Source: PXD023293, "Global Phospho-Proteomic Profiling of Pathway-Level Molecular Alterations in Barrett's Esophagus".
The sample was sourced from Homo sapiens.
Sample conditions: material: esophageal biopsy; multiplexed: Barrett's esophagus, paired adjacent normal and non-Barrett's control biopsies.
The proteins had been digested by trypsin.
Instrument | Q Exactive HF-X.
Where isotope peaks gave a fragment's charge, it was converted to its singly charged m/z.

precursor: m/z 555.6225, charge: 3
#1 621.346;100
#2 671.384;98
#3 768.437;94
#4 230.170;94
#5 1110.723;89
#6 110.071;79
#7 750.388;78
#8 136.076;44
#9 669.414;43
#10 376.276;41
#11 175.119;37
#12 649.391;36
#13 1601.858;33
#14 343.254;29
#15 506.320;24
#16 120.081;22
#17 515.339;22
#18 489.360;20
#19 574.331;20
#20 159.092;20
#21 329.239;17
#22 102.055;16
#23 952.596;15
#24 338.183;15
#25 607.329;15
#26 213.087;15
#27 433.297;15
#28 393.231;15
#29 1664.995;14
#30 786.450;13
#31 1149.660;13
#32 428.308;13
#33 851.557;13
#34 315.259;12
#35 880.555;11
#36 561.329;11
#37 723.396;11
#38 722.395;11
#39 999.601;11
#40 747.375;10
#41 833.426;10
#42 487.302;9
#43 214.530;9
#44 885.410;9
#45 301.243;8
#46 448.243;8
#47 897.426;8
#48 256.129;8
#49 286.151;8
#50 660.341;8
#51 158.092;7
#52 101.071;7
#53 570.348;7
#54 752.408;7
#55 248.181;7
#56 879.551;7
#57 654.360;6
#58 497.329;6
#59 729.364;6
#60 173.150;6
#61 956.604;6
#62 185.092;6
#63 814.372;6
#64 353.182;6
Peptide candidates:
1) [TMT6plex]-LYDEM[Oxidation]PPSALQR | confident
Mods: a TMT 6/10/11-plex tag on the N-terminus and oxidation on M5; Chemical formula: C70[13C]4H118N17[15N]O23S; Calculated mass: 1663.8442 Da; Precursor error: +0.9 ppm; Explained intensity: 50%; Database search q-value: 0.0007; Precursor neutral mass: 1663.846 Da; Order not shown by the fragments: A9-Q11
Peak assignments: immonium Q (101.071), immonium E (102.055), immonium Y (136.076), y1-17 (158.092), y1 (175.119), tag ion (230.170), PSA internal (256.129), y2-17 (286.151), a1 (315.259), b1 (343.254), PPSA internal (353.182), y4 (487.302), b2 (506.320), y5 (574.331), b3 (621.346), y6-17 (654.360), y6 (671.384), a4 (722.395), b4 (750.388), y7 (768.437), b5-64 (833.426), b5 (897.426)